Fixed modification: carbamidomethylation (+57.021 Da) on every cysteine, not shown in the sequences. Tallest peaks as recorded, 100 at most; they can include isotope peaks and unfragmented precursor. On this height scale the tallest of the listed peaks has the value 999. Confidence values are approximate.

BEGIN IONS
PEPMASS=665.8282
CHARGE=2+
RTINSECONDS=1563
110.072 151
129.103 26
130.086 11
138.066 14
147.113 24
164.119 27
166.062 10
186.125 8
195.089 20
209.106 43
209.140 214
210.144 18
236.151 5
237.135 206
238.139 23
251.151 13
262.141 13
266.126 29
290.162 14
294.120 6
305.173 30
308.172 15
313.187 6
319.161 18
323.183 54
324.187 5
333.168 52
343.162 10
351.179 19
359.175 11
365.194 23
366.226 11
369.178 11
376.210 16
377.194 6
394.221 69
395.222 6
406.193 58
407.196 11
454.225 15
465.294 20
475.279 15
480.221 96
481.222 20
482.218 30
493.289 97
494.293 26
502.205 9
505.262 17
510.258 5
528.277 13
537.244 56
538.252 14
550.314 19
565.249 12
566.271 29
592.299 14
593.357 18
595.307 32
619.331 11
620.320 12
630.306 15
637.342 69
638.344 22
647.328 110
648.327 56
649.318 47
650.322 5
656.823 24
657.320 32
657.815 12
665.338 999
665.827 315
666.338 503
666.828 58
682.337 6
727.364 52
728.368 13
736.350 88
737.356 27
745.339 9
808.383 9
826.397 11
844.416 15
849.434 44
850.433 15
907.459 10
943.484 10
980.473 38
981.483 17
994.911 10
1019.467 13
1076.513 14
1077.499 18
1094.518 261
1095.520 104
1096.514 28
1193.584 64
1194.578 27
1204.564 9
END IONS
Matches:
* HVNMISGSVSGDK [near certain]
PTMs: none
Formula: C54H91N17O20S
Matched intensity: 44%
Neutral mass: 1329.642 Da
Order taken from the database: none
Fragment assignments: {"147.113": "y(1)", "262.141": "y(2)", "319.161": "y(3)", "406.193": "y(4)", "505.262": "y(5)", "592.299": "y(6)", "649.318": "y(7)", "736.350": "y(8)", "849.434": "y(9)", "980.473": "y(10)", "1094.518": "y(11)", "1193.584": "y(12)", "237.135": "b(2)", "351.179": "b(3)", "482.218": "b(4)", "595.307": "b(5)", "682.337": "b(6)", "826.397": "b(8)", "129.103": "y(1)-H2O", "130.086": "y(1)-NH3", "1076.513": "y(11)-H2O", "1077.499": "y(11)-NH3", "333.168": "b(3)-H2O", "808.383": "b(8)-H2O", "907.459": "b(9)-H2O", "454.225": "b(9)-H2O++", "209.140": "a(2)", "323.183": "a(3)", "656.823": "precursor-H2O++", "657.320": "precursor-NH3++", "665.827": "precursor++", "359.175": "internal NMI", "110.072": "imm H", "210.144": "a(2) iso1", "238.139": "b(2) iso1", "324.187": "a(3) iso1", "407.196": "y(4) iso1", "650.322": "y(7) iso1", "737.356": "y(8) iso1", "850.433": "y(9) iso1", "981.483": "y(10) iso1", "1095.520": "y(11) iso1", "1096.514": "y(11) iso2", "1194.578": "y(12) iso1"}

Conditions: The sample comes from Homo sapiens. The spectra were recorded with HCD fragmentation.